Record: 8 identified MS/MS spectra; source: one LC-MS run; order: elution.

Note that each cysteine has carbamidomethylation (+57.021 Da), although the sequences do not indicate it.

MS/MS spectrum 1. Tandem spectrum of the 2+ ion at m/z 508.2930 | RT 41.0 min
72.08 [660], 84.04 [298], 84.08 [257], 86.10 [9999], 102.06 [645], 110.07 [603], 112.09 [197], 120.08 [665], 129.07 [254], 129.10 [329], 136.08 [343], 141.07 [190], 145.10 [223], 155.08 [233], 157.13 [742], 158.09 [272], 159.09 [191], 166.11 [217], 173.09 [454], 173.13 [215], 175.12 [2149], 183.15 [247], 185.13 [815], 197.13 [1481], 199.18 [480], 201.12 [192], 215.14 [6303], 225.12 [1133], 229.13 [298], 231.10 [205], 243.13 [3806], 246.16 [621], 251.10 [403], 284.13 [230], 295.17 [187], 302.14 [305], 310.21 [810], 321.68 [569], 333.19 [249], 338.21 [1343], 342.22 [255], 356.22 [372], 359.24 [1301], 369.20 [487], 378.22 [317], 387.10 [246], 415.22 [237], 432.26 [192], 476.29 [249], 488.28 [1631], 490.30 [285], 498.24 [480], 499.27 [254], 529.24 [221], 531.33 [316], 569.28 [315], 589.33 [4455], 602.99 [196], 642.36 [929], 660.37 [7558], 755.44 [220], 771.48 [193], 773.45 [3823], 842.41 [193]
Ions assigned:
y1 +R	175.12
y2 +A	246.16
y3 +L	359.24
y4 +E	488.28
y5 +T	589.33
y5++	295.17
y6 +A	660.37
y7 +I	773.45
b2 +EL	243.13
b3 +I	356.22
y1-NH3	158.09
y2-NH3	229.13
y3-NH3	342.22
y6-H2O	642.36
y6-H2O++	321.68
y7-H2O	755.44
y7-H2O++	378.22
b2-H2O	225.12
b3-H2O	338.21
a1	102.06
a2	215.14
internal-AT-CO	145.10
internal-AT-H2O	155.08
internal-IA-CO	157.13
internal-AT	173.09
internal-IA	185.13
internal-TE	231.10
internal-ATE-H2O	284.13
internal-ATE	302.14
internal-IATE	415.22
imm. E-H2O	84.04
imm. L/I	86.10
imm. R-NH3	112.09
Best hit: ELIATELAR
ID confidence: 0.99
Runners-up: none found
Molecular formula: C44H78N12O15
Cleavages seen: 7 of 8
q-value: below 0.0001
Order taken from the database: E1-L2

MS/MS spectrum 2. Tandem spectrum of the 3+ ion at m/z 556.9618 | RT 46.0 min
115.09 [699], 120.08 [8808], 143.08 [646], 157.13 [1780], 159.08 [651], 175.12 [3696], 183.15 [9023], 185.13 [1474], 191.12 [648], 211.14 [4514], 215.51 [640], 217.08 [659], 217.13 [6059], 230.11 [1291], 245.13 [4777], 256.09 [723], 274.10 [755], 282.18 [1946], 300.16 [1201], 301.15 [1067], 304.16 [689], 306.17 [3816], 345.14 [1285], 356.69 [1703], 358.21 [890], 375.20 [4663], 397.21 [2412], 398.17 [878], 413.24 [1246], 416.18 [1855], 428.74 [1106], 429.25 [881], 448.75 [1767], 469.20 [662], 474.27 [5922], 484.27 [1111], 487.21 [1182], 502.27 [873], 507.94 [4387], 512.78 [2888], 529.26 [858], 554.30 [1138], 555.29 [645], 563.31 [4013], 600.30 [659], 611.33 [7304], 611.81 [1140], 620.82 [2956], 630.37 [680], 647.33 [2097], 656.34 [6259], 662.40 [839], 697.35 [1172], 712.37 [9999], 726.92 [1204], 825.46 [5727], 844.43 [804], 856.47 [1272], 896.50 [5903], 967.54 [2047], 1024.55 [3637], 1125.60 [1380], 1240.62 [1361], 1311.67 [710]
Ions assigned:
y1 +R	175.12
y2 +E	304.16
y3 +A	375.20
y4 +V	474.27
y5 +H	611.33
y5++	306.17
y6 +T	712.37
y6++	356.69
y7 +L	825.46
y7++	413.24
y8 +A	896.50
y8++	448.75
y9 +A	967.54
y9++	484.27
y10 +G	1024.55
y10++	512.78
y11 +T	1125.60
y11++	563.31
y12 +D	1240.62
y12++	620.82
y13 +A	1311.67
y13++	656.34
y15+++ +PL	507.94
b2 +FP	245.13
b3 +L	358.21
b4 +A	429.25
b9	844.43
y11-H2O++	554.30
y12-H2O++	611.81
y13-H2O++	647.33
a2	217.13
internal-AA-CO	115.09
internal-AA	143.08
internal-LA-CO	157.13
internal-TG	159.08
internal-PL-CO	183.15
internal-LA	185.13
internal-PL	211.14
internal-DT	217.08
internal-TGA	230.11
internal-DTG-H2O	256.09
internal-DTG	274.10
internal-PLA	282.18
internal-LAD	300.16
internal-TGAA	301.15
internal-ADTG	345.14
internal-PLAD	397.21
imm. F	120.08
Best hit: FPLADTGAALTHVAER
ID confidence: 0.99
Runners-up: none found
Molecular formula: C74H117N21O23
Cleavages seen: 15 of 15
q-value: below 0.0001
Order taken from the database: none

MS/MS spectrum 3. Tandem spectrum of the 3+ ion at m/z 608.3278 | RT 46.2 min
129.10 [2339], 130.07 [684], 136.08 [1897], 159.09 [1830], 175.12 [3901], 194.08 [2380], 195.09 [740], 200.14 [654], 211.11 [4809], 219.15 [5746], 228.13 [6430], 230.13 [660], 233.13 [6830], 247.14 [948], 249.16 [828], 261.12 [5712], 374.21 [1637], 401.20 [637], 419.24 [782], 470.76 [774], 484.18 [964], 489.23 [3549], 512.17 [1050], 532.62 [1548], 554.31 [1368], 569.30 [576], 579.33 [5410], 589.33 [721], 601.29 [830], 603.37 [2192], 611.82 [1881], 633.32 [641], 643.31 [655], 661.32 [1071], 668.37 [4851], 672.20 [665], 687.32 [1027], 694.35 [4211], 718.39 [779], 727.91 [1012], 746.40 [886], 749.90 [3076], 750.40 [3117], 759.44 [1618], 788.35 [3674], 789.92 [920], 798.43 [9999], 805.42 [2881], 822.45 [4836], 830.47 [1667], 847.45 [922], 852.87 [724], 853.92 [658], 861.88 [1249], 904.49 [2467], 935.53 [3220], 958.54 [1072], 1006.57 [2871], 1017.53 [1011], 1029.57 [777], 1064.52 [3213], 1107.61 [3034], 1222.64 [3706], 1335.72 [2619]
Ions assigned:
y1 +R	175.12
y5	579.33
y6 +D	694.35
y7 +K	822.45
y8 +L	935.53
y9 +A	1006.57
y10 +T	1107.61
y10++	554.31
y11 +D	1222.64
y11++	611.82
y12 +L	1335.72
y12++	668.37
y13++ +Y	749.90
y14++ +P	798.43
y14+++	532.62
b2 +VQ	228.13
y7-NH3	805.42
y14-NH3++	789.92
b2-NH3	211.11
a2	200.14
internal-PY-CO	233.13
internal-PY	261.12
internal-PYL	374.21
internal-LDTA	401.20
internal-PYLD	489.23
internal-PYLDTA	661.32
imm. Y	136.08
y13++ isotope	750.40
Best hit: VQPYLDTALKDGAYIR
ID confidence: 0.99
Runners-up: none found
Molecular formula: C83H131N21O25
Cleavages seen: 11 of 15
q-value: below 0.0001
Order taken from the database: V1-Q2, G12-I15

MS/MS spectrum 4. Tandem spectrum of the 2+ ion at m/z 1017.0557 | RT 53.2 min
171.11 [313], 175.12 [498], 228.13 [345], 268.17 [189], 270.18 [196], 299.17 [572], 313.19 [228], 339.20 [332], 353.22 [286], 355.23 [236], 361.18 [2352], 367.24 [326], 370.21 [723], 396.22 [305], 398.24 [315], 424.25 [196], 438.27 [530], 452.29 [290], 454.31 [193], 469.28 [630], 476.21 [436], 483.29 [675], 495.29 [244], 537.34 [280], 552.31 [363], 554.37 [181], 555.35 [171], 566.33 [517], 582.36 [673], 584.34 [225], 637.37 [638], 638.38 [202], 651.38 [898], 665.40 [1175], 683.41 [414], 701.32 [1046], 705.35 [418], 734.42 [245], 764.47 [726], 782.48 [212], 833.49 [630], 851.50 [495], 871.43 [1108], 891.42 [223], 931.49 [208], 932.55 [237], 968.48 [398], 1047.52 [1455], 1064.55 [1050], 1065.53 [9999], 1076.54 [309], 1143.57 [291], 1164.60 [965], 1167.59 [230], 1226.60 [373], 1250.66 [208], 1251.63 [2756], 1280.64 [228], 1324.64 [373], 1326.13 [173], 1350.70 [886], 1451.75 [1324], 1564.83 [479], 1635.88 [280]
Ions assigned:
y1 +R	175.12
y3 +GE	361.18
y10	1064.55
y12 +SV	1250.66
b2 +VA	171.11
b3 +V	270.18
b4 +Q	398.24
b5 +A	469.28
b6 +L	582.36
b7 +T	683.41
b8 +V	782.48
y10-NH3	1047.52
b7-H2O	665.40
b8-H2O	764.47
b9-H2O	851.50
a6	554.37
internal-PGL	268.17
internal-AVQ	299.17
internal-QAL	313.19
internal-LPQ	339.20
internal-AVQA	370.21
internal-GLPQ	396.22
Best hit: VAVQALTVSVPPGLPQNGER isolated at M+1
ID confidence: 0.85
Runners-up: none found
Molecular formula: C89H150N26O28
Cleavages seen: 10 of 19
Order taken from the database: V1-A2, S9-V10, P11-N17, G18-E19

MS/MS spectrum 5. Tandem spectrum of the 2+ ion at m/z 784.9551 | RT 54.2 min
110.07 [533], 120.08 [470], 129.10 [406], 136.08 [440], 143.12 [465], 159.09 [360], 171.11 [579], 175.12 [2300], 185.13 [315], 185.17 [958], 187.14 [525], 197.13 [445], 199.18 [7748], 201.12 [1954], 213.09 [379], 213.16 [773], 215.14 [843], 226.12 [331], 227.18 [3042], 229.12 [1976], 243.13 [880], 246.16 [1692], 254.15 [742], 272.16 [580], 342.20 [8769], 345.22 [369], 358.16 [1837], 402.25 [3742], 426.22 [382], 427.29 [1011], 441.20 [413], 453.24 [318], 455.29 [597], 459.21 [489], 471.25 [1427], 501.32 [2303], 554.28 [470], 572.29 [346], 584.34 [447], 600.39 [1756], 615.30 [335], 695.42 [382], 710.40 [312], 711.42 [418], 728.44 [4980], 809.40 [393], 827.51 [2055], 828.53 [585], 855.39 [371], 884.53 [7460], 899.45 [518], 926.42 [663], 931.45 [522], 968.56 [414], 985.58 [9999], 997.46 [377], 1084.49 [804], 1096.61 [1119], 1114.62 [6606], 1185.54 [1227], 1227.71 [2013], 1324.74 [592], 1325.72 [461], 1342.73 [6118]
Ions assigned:
y1 +R	175.12
y2 +A	246.16
y3 +V	345.22
y4 +G	402.25
y5 +V	501.32
y6 +V	600.39
y7 +Q	728.44
y8 +V	827.51
y9 +G	884.53
y10 +T	985.58
y11 +E	1114.62
y12 +L	1227.71
y13 +D	1342.73
b2 +LI	227.18
b3 +D	342.20
b4 +L	455.29
y7-NH3	711.42
y10-NH3	968.56
y11-H2O	1096.61
y13-NH3	1325.72
a2	199.18
a4	427.29
internal-VA-CO	143.12
internal-VA	171.11
internal-ID-CO	201.12
internal-LE-CO	215.14
internal-ID	229.12
internal-LE	243.13
internal-DLE	358.16
internal-DLET	459.21
internal-IDLE	471.25
Best hit: LIDLETGVQVVGVAR
ID confidence: 0.99
Runners-up: none found
Molecular formula: C69H121N19O22
Cleavages seen: 13 of 14
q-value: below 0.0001
Order taken from the database: none

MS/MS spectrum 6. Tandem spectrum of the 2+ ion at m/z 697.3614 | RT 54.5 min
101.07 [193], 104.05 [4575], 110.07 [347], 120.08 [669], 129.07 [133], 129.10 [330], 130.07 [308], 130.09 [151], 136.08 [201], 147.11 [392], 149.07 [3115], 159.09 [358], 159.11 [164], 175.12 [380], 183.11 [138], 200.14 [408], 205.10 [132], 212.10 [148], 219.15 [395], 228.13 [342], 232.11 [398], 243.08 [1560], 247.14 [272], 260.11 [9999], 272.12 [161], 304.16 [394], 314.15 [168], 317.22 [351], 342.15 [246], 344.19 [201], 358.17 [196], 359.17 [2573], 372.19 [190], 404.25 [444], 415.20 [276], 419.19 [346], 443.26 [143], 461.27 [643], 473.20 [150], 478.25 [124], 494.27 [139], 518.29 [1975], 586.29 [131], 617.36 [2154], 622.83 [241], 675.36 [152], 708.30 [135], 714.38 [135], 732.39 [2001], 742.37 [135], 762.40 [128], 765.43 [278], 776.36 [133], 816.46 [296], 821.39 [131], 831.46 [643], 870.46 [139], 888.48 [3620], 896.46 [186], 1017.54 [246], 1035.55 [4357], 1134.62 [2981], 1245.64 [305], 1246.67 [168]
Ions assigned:
y1 +K	147.11
y3 +GI	317.22
y4 +S	404.25
y5 +G	461.27
y6 +G	518.29
y7 +V	617.36
y8 +D	732.39
y9 +V	831.46
y10 +G	888.48
y11 +F	1035.55
y12 +V	1134.62
b2 +MQ	260.11
b3 +V	359.17
y1-H2O	129.10
y1-NH3	130.09
y5-H2O	443.26
y8-H2O	714.38
y10-H2O	870.46
y11-H2O	1017.54
y13-NH3	1245.64
y13-H2O++	622.83
b2-NH3	243.08
b3-NH3	342.15
a2	232.11
internal-QV-CO	200.14
internal-FG	205.10
internal-VF-CO	219.15
internal-QV	228.13
internal-VF	247.14
internal-GVD	272.12
internal-VFG	304.16
internal-FGVD	419.19
imm. Q	101.07
imm. M	104.05
imm. F	120.08
Best hit: MQVFGVDVGGSGIK
ID confidence: 0.99
Runners-up: none found
Molecular formula: C61H100N16O19S
Cleavages seen: 11 of 13
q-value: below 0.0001
Order taken from the database: M1-Q2, G12-I13

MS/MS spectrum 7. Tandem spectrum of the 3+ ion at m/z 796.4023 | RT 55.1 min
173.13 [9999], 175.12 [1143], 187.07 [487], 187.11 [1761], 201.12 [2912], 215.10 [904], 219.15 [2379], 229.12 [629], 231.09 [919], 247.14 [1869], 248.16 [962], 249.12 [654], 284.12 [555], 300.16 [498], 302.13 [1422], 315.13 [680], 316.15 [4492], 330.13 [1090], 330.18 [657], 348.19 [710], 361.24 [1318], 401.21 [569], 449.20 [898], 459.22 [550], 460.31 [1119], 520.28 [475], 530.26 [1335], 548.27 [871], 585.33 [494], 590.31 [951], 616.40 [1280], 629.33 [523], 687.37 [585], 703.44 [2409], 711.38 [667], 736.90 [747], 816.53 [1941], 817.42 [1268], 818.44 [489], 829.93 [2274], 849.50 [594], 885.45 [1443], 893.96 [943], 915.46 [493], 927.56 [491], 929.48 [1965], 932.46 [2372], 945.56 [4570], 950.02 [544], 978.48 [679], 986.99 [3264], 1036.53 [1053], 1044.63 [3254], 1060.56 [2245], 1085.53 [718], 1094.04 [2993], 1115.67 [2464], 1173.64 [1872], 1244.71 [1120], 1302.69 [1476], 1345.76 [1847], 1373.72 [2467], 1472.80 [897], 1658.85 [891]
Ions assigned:
y1 +R	175.12
y5	590.31
y8 +DNI	932.46
y9 +K	1060.56
y10 +L	1173.64
y11 +E	1302.69
y12 +A	1373.72
y12++	687.37
y13 +V	1472.80
y13++	736.90
y15 +GE	1658.85
y15++	829.93
y16++ +Q	893.96
y17++ +A	929.48
y18++ +D	986.99
y19++ +V	1036.53
y20++ +D	1094.04
b2 +SI	201.12
b3 +D	316.15
y16-NH3++	885.45
y18-NH3++	978.48
a2	173.13
internal-DA	187.07
internal-DV-CO	187.11
internal-DV	215.10
internal-ID	229.12
internal-EVA	300.16
internal-DAQ	315.13
internal-DVD	330.13
Best hit: SIDVDAQGEVAELKDNINAMVR
ID confidence: 0.99
Runners-up: none found
Molecular formula: C99H167N29O37S
Cleavages seen: 14 of 21
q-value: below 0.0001
Order taken from the database: S1-I2, G8-E9, D15-I17, N18-V21
Apparently also in the isolation window: VFTEAVELSGVVLTK (2+), giving b2 247.14, y2 248.16, b3 348.19, y3 361.24, y4 460.31, b5 548.27, y6 616.40, y7 703.44, y9 945.56, y10 1044.63, y11 1115.67, y12 1244.71, y13 1345.76

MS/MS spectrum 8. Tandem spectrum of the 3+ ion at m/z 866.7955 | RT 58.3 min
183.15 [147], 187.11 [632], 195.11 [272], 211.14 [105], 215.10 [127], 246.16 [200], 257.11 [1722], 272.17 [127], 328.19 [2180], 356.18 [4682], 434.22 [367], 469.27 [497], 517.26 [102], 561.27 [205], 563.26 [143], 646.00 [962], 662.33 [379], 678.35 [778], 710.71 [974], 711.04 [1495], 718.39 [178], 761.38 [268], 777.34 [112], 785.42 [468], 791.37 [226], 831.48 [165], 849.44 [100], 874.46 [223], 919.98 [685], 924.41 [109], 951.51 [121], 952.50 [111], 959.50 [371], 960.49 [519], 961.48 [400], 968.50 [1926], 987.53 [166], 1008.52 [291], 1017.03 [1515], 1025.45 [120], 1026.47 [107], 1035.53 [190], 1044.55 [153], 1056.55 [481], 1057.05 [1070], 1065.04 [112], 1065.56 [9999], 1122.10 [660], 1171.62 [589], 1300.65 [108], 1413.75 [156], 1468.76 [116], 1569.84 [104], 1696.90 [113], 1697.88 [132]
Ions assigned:
y3 +MQR	434.22
y4 +E	563.26
y5 +V	662.33
y6 +E	791.37
y8 +GI	961.48
y10 +PI	1171.62
y11 +E	1300.65
y12 +I	1413.75
y13 +R	1569.84
y13++	785.42
y16++ +PGD	919.98
y17++ +P	968.50
y18++ +P	1017.03
y19++ +P	1065.56
y20++ +L	1122.10
b2 +[+42.0106]-VD	257.11
b3 +V	356.18
b4 +L	469.27
y9-H2O	1056.55
y17-H2O++	959.50
y18-NH3++	1008.52
y19-NH3++	1057.05
a3	328.19
internal-LP-CO	183.15
internal-DV-CO	187.11
internal-PP	195.11
internal-LP	211.14
internal-DV	215.10
internal-PPPPGD	561.27
Best hit: [+42.0106]-VDVLPPPPGDRIEPIGIEVEMQR
ID confidence: 0.99
Runners-up: none found
Molecular formula: C115H188N30O36S
Cleavages seen: 15 of 22
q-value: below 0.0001
Order taken from the database: V1-D2, P8-D10, P14-I15, G16-I17, M21-R23

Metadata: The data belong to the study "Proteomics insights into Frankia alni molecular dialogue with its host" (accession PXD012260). Sample: Frankia alni ACN14a. Sample details: strain: ACN14a. Protein cleavage by trypsin. What were the spectra measured on? Q Exactive.